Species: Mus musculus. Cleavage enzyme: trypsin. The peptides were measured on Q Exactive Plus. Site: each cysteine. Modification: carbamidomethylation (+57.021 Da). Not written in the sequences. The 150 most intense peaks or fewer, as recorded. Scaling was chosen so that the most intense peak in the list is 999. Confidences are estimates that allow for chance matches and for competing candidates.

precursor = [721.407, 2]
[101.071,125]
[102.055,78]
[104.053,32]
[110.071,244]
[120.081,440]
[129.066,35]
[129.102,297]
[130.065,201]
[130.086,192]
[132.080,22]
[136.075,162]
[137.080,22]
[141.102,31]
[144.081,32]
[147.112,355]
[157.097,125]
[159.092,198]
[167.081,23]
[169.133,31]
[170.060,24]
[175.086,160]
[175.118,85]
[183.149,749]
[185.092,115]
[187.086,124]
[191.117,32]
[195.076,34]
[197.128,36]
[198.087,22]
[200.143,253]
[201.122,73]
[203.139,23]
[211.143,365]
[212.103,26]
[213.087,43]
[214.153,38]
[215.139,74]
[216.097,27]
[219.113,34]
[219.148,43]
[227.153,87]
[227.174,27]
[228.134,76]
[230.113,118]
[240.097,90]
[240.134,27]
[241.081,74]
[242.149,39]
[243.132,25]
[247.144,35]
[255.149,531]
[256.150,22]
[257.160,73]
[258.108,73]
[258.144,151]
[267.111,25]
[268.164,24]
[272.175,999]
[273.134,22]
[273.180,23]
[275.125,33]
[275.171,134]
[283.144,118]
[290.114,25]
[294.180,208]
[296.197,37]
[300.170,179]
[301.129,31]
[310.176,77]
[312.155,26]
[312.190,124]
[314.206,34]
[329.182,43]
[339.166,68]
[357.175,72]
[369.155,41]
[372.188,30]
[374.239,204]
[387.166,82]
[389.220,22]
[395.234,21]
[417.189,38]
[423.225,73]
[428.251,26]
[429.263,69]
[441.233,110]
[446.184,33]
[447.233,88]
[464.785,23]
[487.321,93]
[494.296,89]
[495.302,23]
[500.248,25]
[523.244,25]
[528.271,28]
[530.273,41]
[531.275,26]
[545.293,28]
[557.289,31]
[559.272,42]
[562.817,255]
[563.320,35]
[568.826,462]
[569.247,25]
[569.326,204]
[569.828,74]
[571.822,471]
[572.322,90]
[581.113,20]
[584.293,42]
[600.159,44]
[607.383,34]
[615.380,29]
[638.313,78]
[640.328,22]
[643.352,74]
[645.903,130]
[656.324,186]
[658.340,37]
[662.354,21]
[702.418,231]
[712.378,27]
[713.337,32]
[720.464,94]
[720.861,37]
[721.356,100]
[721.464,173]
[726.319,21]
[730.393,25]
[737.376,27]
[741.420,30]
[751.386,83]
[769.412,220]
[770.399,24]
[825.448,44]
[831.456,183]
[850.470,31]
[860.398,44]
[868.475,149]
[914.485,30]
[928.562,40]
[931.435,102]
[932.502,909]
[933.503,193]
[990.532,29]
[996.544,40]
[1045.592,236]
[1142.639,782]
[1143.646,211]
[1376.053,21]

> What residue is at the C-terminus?
K, lysine.

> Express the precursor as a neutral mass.
It comes to 1440.799 Da, via (m/z − 1.00728) × 2.

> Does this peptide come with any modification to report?
No, none.

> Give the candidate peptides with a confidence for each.
WLPLTESQIVQK
Posterior probability: 0.99

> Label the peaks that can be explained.
ion	m/z
a2	272.18
y8	932.50
y10	1142.64
y10^2	571.82
y1	147.11
y1-H2O	129.10
y10-H2O^2	562.82
y9	1045.59
y6	702.42
y10+i	1143.65
PLT-H2O internal	294.18
y3	374.24
imm W	159.09
y8+i	933.50
y1-NH3	130.09
PLTESQ internal	656.32
y7	831.46
b2	300.17
y2-NH3	258.14
y2	275.17
imm Q	101.07
PLT internal	312.19
PLTE internal	441.23
y4	487.32
y10^2+i	572.32
imm E	102.06
y2-H2O	257.16
SQI internal	329.18
y10-H2O^2+i	563.32
TESQ internal	446.18
y8-H2O	914.49
y5	615.38
SQIV internal	428.25
a2+i	273.18

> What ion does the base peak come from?
The ion a2 accounts for m/z 272.175: the first 2 residues (WL), charge 1+, minus CO.

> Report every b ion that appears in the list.
b2.

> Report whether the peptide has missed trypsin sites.
No.